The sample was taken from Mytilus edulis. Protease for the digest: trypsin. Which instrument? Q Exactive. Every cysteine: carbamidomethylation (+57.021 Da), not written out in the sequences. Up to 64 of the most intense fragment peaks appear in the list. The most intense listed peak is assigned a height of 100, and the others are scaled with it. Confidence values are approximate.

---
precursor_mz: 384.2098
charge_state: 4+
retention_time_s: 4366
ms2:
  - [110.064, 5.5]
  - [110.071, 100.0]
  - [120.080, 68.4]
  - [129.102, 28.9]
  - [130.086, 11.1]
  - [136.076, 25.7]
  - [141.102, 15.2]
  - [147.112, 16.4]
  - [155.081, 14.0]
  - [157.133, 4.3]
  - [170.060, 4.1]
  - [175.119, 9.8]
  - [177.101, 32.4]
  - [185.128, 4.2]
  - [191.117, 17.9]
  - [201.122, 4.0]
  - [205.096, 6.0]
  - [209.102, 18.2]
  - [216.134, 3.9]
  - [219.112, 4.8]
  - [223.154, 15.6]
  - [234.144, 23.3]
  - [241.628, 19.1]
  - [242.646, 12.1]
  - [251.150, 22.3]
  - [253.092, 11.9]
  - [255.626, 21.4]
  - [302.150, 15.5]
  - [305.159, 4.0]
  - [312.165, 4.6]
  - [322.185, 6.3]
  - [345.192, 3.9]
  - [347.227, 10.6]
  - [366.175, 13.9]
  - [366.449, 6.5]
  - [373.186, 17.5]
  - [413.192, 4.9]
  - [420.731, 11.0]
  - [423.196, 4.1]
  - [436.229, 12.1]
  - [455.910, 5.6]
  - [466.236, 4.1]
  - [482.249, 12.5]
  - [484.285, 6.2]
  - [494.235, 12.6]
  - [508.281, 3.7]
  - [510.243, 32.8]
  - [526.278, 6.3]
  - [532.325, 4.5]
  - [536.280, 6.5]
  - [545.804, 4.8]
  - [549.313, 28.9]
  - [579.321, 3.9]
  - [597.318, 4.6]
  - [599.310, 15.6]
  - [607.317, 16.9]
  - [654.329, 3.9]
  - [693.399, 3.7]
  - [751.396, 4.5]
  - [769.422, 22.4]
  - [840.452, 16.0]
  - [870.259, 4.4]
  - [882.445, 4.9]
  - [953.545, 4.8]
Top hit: APGFAHLAGLDHISK
Est. probability: 99%
Close rivals: -
Mods: none
Calculated monoisotopic mass: 1532.8100 Da
Precursor error: +0.1 ppm
Bonds covered: 12 of 14
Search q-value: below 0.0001
Neutral mass: 1532.810 Da
Order taken from the database: G3-F4, G9-L10
Fragment matches:
110.071 → immonium H
120.080 → immonium F
129.102 → y1-H2O
130.086 → y1-NH3
141.102 → a2
147.112 → y1
155.081 → int. PG
157.133 → int. LA-CO
177.101 → int. GF-CO
185.128 → int. LA
191.117 → int. FA-CO
201.122 → int. IS
205.096 → int. GF
209.102 → int. AH
216.134 → y2-H2O
219.112 → int. FA
223.154 → int. HL-CO
234.144 → y2
242.646 → y4²⁺
251.150 → int. HL
253.092 → int. DH
302.150 → int. PGF
322.185 → int. AHL
345.192 → a4
347.227 → y3
366.175 → int. LDH
366.449 → y14⁴⁺
373.186 → b4
413.192 → int. GFAH
420.731 → y8²⁺
423.196 → int. GLDH
455.910 → y13³⁺
484.285 → y4
510.243 → int. PGFAH
545.804 → y10²⁺
599.310 → y5
751.396 → y7-H2O
769.422 → y7
840.452 → y8
953.545 → y9